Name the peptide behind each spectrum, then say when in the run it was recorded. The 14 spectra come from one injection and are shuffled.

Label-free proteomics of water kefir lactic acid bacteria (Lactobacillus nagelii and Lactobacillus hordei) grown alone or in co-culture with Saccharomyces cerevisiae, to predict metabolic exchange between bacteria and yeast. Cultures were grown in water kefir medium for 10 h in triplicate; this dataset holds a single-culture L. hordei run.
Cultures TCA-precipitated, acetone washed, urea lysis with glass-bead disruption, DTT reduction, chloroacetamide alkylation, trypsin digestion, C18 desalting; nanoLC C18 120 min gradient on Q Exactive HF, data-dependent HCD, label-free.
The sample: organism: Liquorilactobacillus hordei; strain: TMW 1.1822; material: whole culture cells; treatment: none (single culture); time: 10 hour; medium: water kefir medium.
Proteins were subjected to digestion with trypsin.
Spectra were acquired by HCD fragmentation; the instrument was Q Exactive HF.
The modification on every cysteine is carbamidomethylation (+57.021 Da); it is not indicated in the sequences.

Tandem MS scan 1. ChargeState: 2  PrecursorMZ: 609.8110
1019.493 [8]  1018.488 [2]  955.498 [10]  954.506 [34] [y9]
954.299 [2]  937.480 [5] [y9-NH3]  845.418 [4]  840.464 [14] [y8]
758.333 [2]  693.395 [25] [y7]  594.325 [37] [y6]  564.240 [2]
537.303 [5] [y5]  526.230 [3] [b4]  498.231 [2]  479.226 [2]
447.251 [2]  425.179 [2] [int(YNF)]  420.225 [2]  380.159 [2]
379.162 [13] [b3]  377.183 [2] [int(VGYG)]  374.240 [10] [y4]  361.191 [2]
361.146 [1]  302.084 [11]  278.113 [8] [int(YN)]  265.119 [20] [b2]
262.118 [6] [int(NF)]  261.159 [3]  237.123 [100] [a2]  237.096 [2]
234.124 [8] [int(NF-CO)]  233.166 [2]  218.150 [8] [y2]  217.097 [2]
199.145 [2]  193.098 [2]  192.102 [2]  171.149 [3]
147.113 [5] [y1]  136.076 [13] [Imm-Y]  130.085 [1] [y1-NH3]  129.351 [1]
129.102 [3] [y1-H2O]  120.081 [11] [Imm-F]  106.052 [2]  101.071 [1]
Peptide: TYNFVGYGVAK
Estimated confidence: 99%
RT: 69.2 min

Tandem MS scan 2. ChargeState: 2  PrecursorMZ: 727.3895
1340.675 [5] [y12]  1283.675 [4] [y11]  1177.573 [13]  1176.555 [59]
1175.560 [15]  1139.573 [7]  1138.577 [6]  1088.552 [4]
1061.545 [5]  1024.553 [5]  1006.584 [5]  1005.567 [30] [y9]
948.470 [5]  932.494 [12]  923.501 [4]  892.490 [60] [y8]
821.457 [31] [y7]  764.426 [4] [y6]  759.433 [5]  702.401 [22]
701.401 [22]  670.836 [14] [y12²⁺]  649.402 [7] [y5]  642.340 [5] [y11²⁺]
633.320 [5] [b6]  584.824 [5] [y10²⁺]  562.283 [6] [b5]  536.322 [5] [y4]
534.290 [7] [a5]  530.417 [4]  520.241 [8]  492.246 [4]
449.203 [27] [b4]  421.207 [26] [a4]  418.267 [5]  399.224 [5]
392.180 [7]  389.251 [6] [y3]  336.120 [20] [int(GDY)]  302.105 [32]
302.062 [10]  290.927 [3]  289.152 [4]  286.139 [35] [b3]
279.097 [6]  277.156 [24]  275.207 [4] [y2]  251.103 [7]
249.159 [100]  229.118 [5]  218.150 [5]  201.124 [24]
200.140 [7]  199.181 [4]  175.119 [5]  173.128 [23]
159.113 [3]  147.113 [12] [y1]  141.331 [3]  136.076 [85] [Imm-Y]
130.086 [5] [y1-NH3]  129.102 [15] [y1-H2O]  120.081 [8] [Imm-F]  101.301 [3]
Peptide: IGDYLAGDLFNKK
Estimated confidence: 99%
Likely also present: YIDETEPWSLAK (2+), giving y2 218.150, b2 277.156, b3 392.180, y4 418.267, y6 701.401, y10 1175.560
RT: 80.5 min

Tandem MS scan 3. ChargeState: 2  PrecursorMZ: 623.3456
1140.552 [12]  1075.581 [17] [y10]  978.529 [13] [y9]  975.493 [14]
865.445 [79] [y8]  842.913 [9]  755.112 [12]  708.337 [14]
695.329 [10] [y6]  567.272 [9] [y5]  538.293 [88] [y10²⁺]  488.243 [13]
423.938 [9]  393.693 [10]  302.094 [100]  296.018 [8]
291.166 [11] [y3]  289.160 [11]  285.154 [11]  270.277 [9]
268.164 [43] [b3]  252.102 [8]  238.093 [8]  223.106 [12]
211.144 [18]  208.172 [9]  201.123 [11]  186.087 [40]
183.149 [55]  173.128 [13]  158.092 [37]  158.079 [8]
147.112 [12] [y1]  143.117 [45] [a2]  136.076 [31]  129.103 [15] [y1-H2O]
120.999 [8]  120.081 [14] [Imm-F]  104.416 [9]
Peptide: GLPLGIQFESGK
Estimated confidence: 99%
RT: 87.1 min

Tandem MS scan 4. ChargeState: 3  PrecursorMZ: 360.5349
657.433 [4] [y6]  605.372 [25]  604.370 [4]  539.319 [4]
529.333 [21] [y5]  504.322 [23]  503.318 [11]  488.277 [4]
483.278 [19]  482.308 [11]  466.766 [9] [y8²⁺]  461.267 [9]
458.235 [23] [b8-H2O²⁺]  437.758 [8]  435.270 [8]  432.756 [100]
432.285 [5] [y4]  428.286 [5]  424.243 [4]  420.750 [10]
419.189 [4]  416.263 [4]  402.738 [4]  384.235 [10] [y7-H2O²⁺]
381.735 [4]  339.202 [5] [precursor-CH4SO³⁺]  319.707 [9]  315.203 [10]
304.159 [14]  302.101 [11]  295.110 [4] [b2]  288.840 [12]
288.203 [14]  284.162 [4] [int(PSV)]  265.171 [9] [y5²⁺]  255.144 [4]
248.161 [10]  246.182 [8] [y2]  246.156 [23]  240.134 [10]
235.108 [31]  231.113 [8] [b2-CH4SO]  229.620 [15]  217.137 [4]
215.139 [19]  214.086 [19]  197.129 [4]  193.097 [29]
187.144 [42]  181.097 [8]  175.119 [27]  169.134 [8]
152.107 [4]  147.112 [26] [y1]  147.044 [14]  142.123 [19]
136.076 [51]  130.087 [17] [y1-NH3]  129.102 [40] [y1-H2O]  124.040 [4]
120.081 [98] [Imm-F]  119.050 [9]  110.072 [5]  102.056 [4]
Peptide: FM(ox)QKPSVVK
Estimated confidence: 99%
RT: 36.2 min

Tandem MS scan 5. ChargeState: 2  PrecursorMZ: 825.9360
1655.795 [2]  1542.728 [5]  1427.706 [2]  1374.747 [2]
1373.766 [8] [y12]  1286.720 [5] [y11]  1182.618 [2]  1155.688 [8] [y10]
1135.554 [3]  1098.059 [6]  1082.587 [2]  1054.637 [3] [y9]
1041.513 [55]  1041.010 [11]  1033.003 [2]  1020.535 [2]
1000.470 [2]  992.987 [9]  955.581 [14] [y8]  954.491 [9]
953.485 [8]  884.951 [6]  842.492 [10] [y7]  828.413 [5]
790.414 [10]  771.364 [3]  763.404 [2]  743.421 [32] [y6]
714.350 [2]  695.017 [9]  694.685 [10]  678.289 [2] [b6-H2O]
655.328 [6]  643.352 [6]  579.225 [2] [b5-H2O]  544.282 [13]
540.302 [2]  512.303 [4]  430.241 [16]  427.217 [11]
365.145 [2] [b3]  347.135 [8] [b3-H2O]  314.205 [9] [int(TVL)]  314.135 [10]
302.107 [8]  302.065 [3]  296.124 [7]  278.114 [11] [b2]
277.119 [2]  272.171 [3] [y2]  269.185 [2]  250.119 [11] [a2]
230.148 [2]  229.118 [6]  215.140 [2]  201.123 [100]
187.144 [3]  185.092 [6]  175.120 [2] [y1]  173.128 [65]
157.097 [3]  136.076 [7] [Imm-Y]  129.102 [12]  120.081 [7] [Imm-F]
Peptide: NYSMTVLVPQFVPR
Estimated confidence: 99%
RT: 104.3 min

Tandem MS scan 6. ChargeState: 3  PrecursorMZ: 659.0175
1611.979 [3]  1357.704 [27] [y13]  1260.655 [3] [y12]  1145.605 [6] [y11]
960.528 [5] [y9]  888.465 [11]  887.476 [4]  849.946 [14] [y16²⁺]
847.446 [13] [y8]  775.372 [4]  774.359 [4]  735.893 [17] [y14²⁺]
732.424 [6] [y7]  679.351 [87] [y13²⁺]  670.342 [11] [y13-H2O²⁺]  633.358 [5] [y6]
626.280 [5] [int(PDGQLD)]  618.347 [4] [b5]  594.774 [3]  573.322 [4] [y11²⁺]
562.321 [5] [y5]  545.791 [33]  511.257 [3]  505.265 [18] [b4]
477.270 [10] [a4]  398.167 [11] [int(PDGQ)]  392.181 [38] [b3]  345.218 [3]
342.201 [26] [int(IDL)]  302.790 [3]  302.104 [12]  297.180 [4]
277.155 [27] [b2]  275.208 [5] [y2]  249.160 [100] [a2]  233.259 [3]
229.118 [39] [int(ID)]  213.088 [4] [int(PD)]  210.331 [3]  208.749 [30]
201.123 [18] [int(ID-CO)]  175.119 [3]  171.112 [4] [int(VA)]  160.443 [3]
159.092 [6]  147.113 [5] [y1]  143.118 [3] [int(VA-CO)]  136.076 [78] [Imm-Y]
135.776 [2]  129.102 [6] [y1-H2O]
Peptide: YIDLLPDGQLDVASAEKK
Estimated confidence: 99%
RT: 87.2 min

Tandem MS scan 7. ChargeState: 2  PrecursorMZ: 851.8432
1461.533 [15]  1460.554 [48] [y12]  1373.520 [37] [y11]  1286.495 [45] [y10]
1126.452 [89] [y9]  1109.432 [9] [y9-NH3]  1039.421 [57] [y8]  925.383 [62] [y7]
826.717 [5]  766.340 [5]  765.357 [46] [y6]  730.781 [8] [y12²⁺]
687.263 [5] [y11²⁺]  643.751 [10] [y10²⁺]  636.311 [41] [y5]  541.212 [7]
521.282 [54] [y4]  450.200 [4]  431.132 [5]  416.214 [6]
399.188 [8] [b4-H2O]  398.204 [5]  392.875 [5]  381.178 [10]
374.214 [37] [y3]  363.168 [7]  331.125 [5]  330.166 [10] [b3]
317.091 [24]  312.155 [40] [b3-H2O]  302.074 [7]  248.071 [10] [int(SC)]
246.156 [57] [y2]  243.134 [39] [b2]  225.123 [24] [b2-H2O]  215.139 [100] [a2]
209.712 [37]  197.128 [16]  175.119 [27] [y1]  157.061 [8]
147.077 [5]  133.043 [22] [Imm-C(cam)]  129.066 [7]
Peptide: EISSCSNCEDFQAR
Estimated confidence: 99%
RT: 43.1 min

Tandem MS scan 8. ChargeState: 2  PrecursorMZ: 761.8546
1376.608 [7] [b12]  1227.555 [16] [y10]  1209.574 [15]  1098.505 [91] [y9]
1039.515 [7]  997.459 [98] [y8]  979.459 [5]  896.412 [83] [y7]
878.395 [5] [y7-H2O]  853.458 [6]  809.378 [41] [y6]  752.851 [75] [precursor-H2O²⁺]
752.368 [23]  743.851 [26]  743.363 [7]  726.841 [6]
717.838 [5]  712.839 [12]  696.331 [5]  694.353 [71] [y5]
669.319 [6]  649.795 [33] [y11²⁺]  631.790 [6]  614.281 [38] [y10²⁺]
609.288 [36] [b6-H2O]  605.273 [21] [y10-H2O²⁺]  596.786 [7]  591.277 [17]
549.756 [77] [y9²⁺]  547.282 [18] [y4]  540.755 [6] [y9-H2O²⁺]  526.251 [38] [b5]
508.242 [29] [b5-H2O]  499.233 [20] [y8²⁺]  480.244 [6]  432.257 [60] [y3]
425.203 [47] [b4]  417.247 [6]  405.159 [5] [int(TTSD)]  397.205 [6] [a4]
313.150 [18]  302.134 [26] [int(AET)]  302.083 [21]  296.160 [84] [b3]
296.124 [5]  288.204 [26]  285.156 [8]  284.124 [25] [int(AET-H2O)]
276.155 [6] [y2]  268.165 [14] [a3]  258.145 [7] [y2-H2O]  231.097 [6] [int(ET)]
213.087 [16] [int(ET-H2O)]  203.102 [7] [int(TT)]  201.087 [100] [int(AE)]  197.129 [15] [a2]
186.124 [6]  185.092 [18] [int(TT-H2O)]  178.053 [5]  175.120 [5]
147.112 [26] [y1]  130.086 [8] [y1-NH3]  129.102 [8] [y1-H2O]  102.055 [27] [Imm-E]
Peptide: (pyro)-QIAETTSDFDREK
Estimated confidence: 99%
RT: 60.0 min

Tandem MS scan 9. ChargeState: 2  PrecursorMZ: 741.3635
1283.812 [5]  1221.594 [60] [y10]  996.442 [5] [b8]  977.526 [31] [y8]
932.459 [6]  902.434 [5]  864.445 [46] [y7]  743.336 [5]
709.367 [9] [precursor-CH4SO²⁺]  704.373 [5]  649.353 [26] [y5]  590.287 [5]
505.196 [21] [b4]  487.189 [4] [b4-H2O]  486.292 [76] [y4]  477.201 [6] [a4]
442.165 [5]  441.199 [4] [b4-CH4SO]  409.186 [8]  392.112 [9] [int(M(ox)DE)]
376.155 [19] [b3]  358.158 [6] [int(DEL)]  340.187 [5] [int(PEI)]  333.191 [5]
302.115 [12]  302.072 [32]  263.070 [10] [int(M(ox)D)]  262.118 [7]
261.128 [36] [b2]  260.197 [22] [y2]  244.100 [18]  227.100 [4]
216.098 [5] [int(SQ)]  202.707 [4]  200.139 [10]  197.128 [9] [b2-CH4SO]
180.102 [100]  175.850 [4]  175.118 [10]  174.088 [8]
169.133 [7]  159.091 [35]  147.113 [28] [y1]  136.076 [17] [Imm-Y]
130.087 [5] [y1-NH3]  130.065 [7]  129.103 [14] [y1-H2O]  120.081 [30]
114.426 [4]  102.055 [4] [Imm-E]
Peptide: LM(ox)DELSQYPEIK
Estimated confidence: 99%
RT: 78.8 min

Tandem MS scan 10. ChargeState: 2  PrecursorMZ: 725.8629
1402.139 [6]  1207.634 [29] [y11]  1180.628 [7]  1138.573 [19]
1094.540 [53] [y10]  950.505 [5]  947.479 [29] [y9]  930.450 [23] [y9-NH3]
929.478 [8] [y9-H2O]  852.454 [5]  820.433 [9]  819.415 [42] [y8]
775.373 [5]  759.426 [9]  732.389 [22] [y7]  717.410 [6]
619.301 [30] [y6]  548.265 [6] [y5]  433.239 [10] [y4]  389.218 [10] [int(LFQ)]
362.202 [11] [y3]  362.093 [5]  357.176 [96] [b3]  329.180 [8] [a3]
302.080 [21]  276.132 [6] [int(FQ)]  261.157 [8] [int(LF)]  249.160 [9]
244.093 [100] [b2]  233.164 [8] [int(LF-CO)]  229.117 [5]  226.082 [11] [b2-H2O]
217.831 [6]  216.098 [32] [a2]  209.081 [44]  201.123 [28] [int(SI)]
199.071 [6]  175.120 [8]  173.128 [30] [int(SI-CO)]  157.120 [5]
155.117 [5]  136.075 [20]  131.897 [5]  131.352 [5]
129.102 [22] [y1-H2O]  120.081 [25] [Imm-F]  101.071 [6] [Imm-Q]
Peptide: NELFQSIADASQK
Estimated confidence: 99%
RT: 81.1 min

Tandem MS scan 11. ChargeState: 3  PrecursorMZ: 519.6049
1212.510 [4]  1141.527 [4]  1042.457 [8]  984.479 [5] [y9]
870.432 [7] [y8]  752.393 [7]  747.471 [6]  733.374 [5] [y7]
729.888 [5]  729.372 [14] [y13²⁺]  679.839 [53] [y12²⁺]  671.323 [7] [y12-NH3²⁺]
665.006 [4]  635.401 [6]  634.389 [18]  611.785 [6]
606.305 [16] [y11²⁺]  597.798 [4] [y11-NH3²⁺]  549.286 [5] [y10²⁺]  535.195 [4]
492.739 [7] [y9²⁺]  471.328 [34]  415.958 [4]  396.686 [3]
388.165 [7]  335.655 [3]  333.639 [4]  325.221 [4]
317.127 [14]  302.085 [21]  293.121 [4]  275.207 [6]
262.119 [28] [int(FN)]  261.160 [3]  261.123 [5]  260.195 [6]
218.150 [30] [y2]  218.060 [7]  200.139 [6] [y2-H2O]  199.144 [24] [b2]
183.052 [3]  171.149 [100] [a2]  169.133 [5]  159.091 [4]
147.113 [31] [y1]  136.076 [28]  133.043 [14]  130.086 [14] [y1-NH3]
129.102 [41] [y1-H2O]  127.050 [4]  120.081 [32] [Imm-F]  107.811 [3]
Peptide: VVFNLNHEESAVAK
Estimated confidence: 99%
RT: 60.2 min

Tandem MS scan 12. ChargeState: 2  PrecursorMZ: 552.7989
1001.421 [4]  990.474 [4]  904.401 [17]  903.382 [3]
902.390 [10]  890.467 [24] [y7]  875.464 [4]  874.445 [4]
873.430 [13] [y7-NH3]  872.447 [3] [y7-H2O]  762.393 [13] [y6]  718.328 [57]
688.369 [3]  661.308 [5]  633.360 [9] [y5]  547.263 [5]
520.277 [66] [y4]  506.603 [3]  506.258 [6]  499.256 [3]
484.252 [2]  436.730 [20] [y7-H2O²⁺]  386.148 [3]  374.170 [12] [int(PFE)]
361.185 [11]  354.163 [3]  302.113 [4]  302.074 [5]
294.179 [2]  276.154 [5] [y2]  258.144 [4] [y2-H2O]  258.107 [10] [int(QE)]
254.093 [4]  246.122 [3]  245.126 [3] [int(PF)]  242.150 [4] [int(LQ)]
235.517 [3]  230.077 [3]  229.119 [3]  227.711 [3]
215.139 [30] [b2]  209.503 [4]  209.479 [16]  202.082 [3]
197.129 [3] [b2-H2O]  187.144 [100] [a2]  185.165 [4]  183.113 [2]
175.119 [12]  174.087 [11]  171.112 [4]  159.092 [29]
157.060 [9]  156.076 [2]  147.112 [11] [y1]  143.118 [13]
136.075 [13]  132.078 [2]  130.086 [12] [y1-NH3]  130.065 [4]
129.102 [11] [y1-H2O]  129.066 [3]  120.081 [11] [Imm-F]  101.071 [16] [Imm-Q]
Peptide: TLQEIPFEK
Estimated confidence: 99%
RT: 69.3 min

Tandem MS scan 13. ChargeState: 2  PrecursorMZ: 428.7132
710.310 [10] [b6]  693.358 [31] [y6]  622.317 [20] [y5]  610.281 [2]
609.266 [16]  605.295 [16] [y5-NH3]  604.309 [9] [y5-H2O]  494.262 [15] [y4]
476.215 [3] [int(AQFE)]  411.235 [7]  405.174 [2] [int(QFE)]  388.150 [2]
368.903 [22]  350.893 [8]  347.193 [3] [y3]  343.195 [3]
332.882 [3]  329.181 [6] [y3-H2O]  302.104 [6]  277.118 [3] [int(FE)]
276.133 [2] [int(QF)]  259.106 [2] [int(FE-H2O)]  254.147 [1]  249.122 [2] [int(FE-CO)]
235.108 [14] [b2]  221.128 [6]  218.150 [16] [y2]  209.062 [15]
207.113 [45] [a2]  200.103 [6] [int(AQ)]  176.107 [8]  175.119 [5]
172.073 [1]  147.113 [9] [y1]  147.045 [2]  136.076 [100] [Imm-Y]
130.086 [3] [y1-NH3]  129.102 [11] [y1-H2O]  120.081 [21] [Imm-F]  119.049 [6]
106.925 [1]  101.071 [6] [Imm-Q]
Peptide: YAQFEAK
Estimated confidence: 99%
RT: 34.5 min

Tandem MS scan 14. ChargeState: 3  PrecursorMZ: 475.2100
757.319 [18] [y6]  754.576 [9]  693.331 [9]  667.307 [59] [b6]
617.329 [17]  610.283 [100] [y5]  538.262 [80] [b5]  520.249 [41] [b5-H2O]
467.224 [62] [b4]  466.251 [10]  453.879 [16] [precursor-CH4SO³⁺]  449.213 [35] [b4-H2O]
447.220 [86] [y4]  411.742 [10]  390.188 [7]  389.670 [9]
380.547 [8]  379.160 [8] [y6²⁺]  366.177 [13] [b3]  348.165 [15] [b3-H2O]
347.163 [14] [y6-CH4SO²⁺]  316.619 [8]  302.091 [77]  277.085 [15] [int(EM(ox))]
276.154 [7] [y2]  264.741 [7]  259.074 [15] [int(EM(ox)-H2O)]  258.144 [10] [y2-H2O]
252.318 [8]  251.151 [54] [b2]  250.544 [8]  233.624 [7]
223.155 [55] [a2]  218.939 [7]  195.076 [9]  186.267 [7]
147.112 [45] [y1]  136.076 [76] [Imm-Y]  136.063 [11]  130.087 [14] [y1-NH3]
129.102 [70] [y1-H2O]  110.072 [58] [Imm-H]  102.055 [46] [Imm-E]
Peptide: HIDTAEM(ox)YGNEK
Estimated confidence: 99%
RT: 28.5 min